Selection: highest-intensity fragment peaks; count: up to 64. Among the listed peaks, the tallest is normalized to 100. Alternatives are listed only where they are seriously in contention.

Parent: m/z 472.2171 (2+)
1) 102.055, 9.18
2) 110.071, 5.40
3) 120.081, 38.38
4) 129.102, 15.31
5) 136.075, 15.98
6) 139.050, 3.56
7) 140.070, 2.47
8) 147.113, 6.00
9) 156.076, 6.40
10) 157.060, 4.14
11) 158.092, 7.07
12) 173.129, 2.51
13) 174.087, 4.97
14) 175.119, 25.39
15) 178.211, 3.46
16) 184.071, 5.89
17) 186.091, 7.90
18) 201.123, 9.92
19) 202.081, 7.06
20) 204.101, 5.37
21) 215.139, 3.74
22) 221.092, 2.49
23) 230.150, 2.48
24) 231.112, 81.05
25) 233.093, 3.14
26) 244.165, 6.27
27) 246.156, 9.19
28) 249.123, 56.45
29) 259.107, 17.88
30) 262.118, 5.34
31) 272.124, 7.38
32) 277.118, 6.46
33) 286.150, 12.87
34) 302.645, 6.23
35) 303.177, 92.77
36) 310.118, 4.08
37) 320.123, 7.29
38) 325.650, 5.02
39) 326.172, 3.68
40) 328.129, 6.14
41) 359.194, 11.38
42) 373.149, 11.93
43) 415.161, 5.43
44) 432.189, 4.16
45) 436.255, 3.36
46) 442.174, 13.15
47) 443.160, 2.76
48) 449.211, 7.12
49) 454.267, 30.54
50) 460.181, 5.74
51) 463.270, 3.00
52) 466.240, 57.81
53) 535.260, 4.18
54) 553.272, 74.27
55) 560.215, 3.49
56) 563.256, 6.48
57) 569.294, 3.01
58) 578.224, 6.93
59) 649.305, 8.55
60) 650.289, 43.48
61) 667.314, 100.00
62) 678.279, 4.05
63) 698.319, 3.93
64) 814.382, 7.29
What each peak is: 102.055 a1; 120.081 immonium F; 136.075 immonium Y; 158.092 y1-NH3; 174.087 int NS-CO; 175.119 y1; 184.071 int NS-H2O; 202.081 int NS; 221.092 int YG; 246.156 y2; 249.123 a2; 259.107 b2-H2O; 262.118 int FN; 277.118 b2; 286.150 y3-NH3; 303.177 y3; 325.650 y6-NH3²⁺; 373.149 b3-H2O; 449.211 y4-NH3; 460.181 b4-H2O; 466.240 y4; 535.260 y5-H2O; 553.272 y5; 649.305 y6-H2O; 650.289 y6-NH3; 667.314 y6; 814.382 y7
Putative IDs:
  EFNSYGAR (prob. 99%)
Molecular formula: C41H58N12O14
Backbone bonds with an ion: 7 of 7
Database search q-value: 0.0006
Precursor neutral mass: 942.420 Da
Residues whose order the peaks leave open: none

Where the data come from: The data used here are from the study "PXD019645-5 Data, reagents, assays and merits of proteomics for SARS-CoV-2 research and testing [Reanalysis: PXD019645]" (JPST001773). The sample was digested using trypsin. Measured on Orbitrap Fusion Lumos.